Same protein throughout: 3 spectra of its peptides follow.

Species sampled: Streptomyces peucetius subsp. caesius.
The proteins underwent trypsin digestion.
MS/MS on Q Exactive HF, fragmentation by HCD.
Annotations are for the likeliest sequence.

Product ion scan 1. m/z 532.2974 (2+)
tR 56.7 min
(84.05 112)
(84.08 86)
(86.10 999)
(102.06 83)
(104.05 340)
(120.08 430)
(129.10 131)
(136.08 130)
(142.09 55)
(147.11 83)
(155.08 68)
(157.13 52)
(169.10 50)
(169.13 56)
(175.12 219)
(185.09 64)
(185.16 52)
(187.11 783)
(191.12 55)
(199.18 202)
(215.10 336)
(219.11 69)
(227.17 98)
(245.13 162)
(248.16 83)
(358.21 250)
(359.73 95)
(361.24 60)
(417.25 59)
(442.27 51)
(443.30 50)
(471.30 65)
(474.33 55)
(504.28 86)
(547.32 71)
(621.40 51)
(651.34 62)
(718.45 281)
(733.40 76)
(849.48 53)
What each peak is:
* 84.08 = K-NH3 immonium
* 86.10 = L/I immonium
* 104.05 = M immonium
* 120.08 = F immonium
* 129.10 = y1-H2O+
* 147.11 = y1+
* 187.11 = a2+
* 199.18 = int LI-CO
* 215.10 = b2+
* 227.17 = int LI
* 245.13 = int PF
* 248.16 = y2+
* 358.21 = int PFL
* 359.73 = y6++
* 361.24 = y3+
* 471.30 = int PFLI
* 474.33 = y4+
* 621.40 = y5+
* 718.45 = y6+
* 849.48 = y7+
Likeliest peptide: DVMPFLITK, probability 0.99

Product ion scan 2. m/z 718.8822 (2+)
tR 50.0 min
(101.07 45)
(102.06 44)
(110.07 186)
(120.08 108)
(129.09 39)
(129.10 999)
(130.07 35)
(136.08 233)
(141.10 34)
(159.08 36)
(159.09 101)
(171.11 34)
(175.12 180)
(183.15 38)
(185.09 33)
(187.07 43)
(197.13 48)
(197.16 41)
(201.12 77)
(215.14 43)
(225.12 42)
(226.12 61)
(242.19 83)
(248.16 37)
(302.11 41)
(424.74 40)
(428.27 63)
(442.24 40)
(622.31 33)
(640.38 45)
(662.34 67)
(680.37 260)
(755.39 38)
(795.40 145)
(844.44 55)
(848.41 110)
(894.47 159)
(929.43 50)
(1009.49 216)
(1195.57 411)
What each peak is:
* 120.08 = F immonium
* 159.09 = W immonium
* 175.12 = y1+
* 197.13 = int LT-H2O
* 201.12 = int SL
* 215.14 = int LT
* 242.19 = b2+
* 302.11 = int WD
* 428.27 = b3+
* 662.34 = y11++
* 680.37 = y6+
* 795.40 = y7+
* 894.47 = y8+
* 1009.49 = y9+
* 1195.57 = y10+
Likeliest peptide: IKWDVDGSLTFR, probability 0.99

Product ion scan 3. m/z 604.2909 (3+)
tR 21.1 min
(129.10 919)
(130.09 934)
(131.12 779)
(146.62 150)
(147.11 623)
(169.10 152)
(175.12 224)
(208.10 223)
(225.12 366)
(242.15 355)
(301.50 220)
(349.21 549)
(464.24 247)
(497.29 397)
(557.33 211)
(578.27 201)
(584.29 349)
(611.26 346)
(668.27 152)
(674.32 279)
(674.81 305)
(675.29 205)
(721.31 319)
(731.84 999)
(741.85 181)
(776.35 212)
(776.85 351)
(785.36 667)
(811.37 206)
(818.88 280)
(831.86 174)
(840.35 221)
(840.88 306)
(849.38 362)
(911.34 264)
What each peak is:
* 129.10 = y1-H2O+
* 130.09 = y1-NH3+
* 147.11 = y1+
* 225.12 = b2-NH3+
* 242.15 = b2+
* 349.21 = y3+
* 464.24 = y4+
* 584.29 = y9++
* 674.32 = b11++
* 731.84 = b12++
* 741.85 = y12++
* 776.35 = y13-H2O++
* 776.85 = y13-NH3++
* 785.36 = y13++
* 840.88 = y14-NH3++
* 849.38 = y14++
Likeliest peptide: LQSAEDRERFDDTTK, probability 0.99

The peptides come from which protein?
Fumarate reductase iron-sulfur subunit (OGH68_22580, A0ABY6IAD2).

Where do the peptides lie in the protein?
IKWDVDGSLTFR (58-69), DVMPFLITK (132-140), LQSAEDRERFDDTTK (149-163).

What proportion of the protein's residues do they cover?
Coverage: 36 of 252 residues, 14%.